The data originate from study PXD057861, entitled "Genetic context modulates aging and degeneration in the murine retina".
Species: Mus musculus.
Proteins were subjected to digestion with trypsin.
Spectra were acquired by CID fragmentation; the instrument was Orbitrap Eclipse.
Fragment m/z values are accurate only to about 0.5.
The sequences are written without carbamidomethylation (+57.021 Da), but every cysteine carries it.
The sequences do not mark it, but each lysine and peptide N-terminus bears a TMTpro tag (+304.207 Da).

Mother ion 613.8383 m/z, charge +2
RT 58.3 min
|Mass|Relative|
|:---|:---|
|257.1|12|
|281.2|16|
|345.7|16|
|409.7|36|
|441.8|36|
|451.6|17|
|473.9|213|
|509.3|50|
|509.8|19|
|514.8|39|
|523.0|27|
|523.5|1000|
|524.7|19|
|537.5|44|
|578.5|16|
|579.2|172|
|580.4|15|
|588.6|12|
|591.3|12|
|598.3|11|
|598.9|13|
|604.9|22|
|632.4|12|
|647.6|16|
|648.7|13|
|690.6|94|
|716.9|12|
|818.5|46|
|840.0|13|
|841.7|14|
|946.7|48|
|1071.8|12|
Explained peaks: y4 (537.5), parent-18^2+ (604.9), b4 (690.6), b5 (818.5), b6 (946.7)
Potential peptides:
  GQTVQQVY: likely
Precursor neutral mass: 1225.662 Da